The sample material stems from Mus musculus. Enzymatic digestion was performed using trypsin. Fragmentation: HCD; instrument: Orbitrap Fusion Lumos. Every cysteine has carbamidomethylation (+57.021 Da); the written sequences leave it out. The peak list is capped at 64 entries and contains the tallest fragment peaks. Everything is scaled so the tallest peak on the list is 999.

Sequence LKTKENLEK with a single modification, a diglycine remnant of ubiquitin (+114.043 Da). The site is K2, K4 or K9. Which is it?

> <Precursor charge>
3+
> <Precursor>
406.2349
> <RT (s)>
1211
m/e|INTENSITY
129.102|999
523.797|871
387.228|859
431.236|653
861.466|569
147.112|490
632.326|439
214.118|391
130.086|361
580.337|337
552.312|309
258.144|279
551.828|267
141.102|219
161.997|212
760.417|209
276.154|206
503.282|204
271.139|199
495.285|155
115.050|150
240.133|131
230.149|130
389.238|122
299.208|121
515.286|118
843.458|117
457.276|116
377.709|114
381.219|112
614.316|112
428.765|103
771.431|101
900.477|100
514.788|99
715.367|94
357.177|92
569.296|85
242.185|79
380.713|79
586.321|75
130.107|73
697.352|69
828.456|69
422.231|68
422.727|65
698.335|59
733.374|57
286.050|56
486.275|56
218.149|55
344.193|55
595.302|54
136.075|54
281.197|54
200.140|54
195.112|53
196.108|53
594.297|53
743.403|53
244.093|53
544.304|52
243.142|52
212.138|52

K2 bears the modification, and the peptide is LK(gg)TKENLEK. A modification at K2 accounts for y7²⁺ at 431.236, y6 at 760.417 and y7 at 861.466, whereas one at K4 does not. The observation of y1 at 147.112, y7²⁺ at 431.236 and y7 at 861.466 is consistent with K2 and inconsistent with K9.

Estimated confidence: confident, 99%
Assignments: 129.102 is y1-H2O | 130.086 is y1-NH3 | 147.112 is y1 | 243.142 is y4-H2O²⁺ | 258.144 is y2-H2O | 276.154 is y2 | 357.177 is internal ENL | 380.713 is y6²⁺ | 389.238 is y3 | 422.231 is y7-H2O²⁺ | 422.727 is y7-NH3²⁺ | 431.236 is y7²⁺ | 457.276 is b3 | 503.282 is y4 | 614.316 is y5-H2O | 632.326 is y5 | 760.417 is y6 | 828.456 is b6 | 843.458 is y7-H2O | 861.466 is y7